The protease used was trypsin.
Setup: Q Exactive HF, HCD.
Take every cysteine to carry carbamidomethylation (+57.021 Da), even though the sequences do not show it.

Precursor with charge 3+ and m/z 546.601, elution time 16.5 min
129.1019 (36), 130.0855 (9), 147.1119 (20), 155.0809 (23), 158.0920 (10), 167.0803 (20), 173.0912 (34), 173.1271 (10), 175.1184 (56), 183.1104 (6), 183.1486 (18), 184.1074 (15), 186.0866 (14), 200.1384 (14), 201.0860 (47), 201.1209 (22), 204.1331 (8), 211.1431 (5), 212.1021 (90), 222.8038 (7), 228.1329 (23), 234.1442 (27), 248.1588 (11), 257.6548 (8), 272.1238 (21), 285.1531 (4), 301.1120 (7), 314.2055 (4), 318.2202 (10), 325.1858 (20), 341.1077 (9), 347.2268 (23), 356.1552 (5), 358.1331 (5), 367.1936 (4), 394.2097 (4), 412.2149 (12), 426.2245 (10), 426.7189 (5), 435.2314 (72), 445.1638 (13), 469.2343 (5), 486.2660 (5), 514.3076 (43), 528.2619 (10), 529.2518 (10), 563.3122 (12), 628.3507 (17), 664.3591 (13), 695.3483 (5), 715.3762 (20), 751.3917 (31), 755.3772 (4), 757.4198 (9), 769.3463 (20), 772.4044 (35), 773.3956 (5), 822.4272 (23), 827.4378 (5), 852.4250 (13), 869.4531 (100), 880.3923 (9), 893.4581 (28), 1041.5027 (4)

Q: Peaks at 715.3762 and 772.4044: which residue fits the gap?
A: That is a gap of 57.0282, so it matches glycine (G) (residue mass 57.0215).

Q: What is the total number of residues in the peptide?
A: Its length is 16 residues.

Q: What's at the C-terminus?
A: That is arginine (R).

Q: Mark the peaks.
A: 175.1184 -> y1; 514.3076 -> y4; 257.6548 -> y4(2+); 628.3507 -> y5; 715.3762 -> y6; 772.4044 -> y7; 869.4531 -> y8; 435.2314 -> y8(2+); 1041.5027 -> y10; 212.1021 -> b2; 325.1858 -> b3; 412.2149 -> b4; 469.2343 -> b5; 769.3463 -> b8; 158.0920 -> y1-NH3; 755.3772 -> y7-NH3; 852.4250 -> y8-NH3; 426.2245 -> y8-H2O(2+); 426.7189 -> y8-NH3(2+); 394.2097 -> b4-H2O; 184.1074 -> a2; 155.0809 -> PG internal; 173.1271 -> LS-CO internal; 183.1104 -> LS-H2O internal; 186.0866 -> GQ internal; 200.1384 -> NL-CO internal; 201.1209 -> LS internal; 228.1329 -> NL internal; 301.1120 -> QGD internal; 356.1552 -> PGSN internal; 358.1331 -> GQGD internal

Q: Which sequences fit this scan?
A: PNLSGQGDPGSNPNKR (firm)

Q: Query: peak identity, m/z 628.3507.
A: m/z 628.3507 is assigned as y5, that is, the last 5 residues (NPNKR), charge 1+.

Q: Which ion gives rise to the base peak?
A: m/z 869.4531 is due to y8, that is, the last 8 residues (PGSNPNKR), charge 1+.

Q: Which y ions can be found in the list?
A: y1, y4, y5, y6, y7, y8 and y10.

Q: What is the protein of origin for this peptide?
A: Heterogeneous nuclear ribonucleoprotein L (Hnrnpl, Q8R081), residues 285 to 300.